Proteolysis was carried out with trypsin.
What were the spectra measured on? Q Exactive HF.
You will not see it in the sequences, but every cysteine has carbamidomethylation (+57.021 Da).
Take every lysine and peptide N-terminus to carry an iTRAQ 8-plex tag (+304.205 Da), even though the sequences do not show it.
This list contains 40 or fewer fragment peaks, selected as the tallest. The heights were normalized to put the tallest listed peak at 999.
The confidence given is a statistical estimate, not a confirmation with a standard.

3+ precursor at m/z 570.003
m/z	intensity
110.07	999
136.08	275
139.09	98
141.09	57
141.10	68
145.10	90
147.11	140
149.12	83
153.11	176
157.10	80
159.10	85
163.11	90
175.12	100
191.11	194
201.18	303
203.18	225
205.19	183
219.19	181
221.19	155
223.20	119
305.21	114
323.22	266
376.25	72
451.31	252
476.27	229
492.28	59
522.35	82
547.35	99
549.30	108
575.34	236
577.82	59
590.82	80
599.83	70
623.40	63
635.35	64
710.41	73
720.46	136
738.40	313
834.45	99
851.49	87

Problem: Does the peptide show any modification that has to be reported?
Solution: None to report.

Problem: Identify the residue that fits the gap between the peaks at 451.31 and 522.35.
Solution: Peak-to-peak difference 71.04; matches alanine (A), residue mass 71.04.

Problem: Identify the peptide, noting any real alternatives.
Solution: GNVYIHPTAK
ID confidence: 0.99

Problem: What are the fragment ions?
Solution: Imm-H 110.07, b4 738.40, Imm-Y 136.08, y1 451.31, b3 575.34, b2 476.27, y4 720.46, tag ion 305.21, a3 547.35, b5-NH3 834.45, b5 851.49, y2 522.35, a4 710.41, y3 623.40

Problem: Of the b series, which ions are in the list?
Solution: b2, b3, b4 and b5.

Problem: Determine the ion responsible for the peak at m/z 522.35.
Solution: Identity of m/z 522.35: y2 - the last 2 residues (AK), charge 1+.